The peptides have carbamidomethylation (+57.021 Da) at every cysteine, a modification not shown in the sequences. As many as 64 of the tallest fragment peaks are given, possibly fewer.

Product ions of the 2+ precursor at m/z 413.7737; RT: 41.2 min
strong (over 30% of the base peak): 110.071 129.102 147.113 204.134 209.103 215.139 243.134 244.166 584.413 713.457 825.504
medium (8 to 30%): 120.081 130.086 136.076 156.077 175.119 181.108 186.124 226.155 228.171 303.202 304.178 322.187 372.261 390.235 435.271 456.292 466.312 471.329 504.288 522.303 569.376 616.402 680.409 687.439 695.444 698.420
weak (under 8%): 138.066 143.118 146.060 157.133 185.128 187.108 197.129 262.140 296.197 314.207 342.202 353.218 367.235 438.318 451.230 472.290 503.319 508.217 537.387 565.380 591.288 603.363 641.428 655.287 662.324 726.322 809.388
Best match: IEIVKPK
Reliability: 99%
Precursor error: +0.6 ppm | Backbone bonds with an ion: 6 of 6 | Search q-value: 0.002 | Observed mass: 825.533 Da
Identified fragments:
| m/z | ion |
|---|---|
| 129.102 | y1-H2O |
| 130.086 | y1-NH3 |
| 147.113 | y1 |
| 215.139 | a2 |
| 226.155 | y2-H2O |
| 243.134 | b2 |
| 244.166 | y2 |
| 342.202 | int EIV |
| 372.261 | y3 |
| 471.329 | y4 |
| 584.413 | y5 |
| 695.444 | y6-H2O |
| 713.457 | y6 |

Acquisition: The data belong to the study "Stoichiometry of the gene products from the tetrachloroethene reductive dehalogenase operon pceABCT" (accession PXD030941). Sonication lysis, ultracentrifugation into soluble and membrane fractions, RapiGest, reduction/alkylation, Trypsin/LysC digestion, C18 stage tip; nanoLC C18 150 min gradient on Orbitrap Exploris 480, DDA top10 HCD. Enzyme used for proteolysis: trypsin. For these measurements the instrument was Orbitrap Exploris 480.